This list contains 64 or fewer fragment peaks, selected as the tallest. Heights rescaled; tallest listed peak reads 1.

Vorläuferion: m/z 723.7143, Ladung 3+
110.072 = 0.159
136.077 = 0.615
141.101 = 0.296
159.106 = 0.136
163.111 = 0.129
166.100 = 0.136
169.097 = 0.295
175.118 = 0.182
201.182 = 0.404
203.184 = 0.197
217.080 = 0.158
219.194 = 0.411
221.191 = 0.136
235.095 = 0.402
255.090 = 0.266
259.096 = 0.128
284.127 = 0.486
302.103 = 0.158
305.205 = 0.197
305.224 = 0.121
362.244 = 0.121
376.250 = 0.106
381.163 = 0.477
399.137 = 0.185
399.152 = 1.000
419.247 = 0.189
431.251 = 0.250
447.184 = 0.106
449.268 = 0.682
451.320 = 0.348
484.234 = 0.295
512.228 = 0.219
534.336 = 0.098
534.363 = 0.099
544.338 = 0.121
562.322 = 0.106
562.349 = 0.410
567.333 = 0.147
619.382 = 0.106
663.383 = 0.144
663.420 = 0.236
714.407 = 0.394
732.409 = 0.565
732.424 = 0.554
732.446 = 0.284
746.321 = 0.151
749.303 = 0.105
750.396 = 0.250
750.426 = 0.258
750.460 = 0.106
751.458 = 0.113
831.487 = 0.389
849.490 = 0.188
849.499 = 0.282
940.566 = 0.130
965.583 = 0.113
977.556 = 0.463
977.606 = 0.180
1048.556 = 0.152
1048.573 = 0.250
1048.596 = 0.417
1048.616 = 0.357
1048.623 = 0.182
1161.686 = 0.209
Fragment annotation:
  136.077 immonium Y
  217.080 y2-H2O
  235.095 y2
  399.152 internal PADD
  431.251 b2-H2O
  449.268 b2
  534.363 a3
  544.338 b3-H2O
  562.349 b3
  732.424 b5-H2O
  746.321 y7
  750.426 b5
  831.487 b6-H2O
  849.499 b6
  977.556 b7
  1048.596 b8
  1161.686 b9
Top hit: [iTRAQ8plex]-GSITSVQAIYVPADDLTD - confident
Modifications: an iTRAQ 8-plex tag on the N-terminus | Molecular formula: C88[13C]7H153N22[15N]O34 | Backbone bonds with an ion: 9 of 17 | Specificity: one end was not made by the enzyme | Residues whose order the peaks leave open: G1-S2, T4-S5, Y10-V11, P12-L16, T17-D18

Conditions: In terms of species, the sample is from Arachis hypogaea. Recorded for this sample: run type: fraction series; material: shell; extract: high-pH reversed-phase peptide fraction; itraq channels: mixed treatment conditions. The sample was digested using trypsin. The mass spectrometer was TripleTOF 5600.